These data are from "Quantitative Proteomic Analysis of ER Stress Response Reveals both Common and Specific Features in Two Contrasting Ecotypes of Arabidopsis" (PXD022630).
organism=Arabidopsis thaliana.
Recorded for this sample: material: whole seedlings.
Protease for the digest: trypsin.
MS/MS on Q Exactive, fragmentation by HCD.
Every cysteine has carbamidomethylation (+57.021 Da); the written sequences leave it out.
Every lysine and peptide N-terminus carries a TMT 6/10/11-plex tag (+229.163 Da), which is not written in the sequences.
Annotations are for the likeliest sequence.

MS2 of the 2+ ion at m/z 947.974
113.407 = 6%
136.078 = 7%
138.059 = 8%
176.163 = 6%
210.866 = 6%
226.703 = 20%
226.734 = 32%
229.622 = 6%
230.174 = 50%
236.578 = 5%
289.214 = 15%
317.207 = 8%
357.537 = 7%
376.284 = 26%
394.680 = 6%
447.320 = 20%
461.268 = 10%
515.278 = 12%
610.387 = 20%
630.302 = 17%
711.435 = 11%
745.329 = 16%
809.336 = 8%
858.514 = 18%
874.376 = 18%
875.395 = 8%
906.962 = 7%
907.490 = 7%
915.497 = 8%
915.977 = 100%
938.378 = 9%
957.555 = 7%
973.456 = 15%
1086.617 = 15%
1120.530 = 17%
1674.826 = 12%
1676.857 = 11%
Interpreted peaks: Imm-Y = 136.078 | cleaved tag = 230.174 | a1 = 289.214 | b1 = 317.207 | y1 = 376.284 | y2 = 447.320 | b3-CH4SO = 515.278 | y3 = 610.387 | b4-CH4SO = 630.302 | y4 = 711.435 | b5-CH4SO = 745.329 | b5 = 809.336 | y5 = 858.514 | b6-CH4SO = 874.376 | parent-CH4SO²⁺ = 915.977 | b6 = 938.378 | b7-CH4SO = 973.456 | y7 = 1086.617 | b8-CH4SO = 1120.530
Match: SM[Oxidation]DDDEVFTYAK (confidence 0.99)
Chemical formula: C77[13C]8H129N15[15N]2O29S; Theoretical neutral mass: 1893.9072 Da; Intensity explained: 70%; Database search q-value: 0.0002; Residues the ladder does not order: M2-D5